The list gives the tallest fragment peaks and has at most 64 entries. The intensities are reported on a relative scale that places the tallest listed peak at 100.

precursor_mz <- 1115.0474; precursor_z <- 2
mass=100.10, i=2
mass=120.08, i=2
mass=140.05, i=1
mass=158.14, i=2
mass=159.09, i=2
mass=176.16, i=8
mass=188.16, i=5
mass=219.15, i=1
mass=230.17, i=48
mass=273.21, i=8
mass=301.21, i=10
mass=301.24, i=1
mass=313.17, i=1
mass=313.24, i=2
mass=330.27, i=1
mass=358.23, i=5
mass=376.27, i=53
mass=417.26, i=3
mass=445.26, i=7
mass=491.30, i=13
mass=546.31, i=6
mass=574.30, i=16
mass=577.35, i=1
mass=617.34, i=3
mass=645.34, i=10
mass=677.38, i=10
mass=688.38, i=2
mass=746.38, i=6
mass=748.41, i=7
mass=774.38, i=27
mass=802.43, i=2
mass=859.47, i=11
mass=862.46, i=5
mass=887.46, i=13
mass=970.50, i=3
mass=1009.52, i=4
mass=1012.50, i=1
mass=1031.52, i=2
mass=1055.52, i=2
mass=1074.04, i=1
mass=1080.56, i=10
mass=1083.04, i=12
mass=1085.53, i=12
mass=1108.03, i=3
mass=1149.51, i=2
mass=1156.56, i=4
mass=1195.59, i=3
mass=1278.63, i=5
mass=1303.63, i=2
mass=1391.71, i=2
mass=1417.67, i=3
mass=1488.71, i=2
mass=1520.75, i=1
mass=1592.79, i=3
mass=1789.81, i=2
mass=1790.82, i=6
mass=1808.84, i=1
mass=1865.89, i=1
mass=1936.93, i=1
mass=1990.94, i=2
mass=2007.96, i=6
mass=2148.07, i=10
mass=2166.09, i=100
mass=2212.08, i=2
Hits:
#1 (+229.16)-AGSEAEIM(+15.99)DAFNAWDK(+229.16) (99%)
Modifications: a TMT 6/10/11-plex tag on the N-terminus, oxidation on M8 and a TMT 6/10/11-plex tag on K16 | Molecular formula: C92[13C]8H151N21[15N]2O32S | Monoisotopic mass: 2228.0825 Da | Precursor error: -1.0 ppm | Intensity explained: 65% | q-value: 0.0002 | Source protein: EF-hand domain-containing protein (NEMVEDRAFT_v1g247005, A7SRU9) | Residues: 75-90 | Observed mass: 2228.080 Da | Order not fixed by the main ion series: none
Peak annotations: imm. F at 120.08 | imm. W at 159.09 | intact tag at 230.17 | a1 at 273.21 | b1 at 301.21 | b2 at 358.23 | y1 at 376.27 | a3 at 417.26 | b3 at 445.26 | y2 at 491.30 | a4 at 546.31 | b4 at 574.30 | a5 at 617.34 | b5 at 645.34 | y3 at 677.38 | a6 at 746.38 | y4 at 748.41 | b6 at 774.38 | a7 at 859.47 | y5 at 862.46 | b7 at 887.46 | b8-CH4SO at 970.50 | y6 at 1009.52 | y7 at 1080.56 | parent-CH4SO++ at 1083.04 | b9-CH4SO at 1085.53 | b10-CH4SO at 1156.56 | y8 at 1195.59 | y9-CH4SO at 1278.63 | b11-CH4SO at 1303.63 | y10-CH4SO at 1391.71 | b12-CH4SO at 1417.67 | b13-CH4SO at 1488.71 | y11-CH4SO at 1520.75 | b15-CH4SO at 1789.81

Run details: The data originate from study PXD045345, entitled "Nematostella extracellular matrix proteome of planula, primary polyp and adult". Species of origin: Nematostella vectensis. Sample conditions: material: decellularized mesoglea (extracellular matrix). Protease for the digest: trypsin. Which instrument? Q Exactive.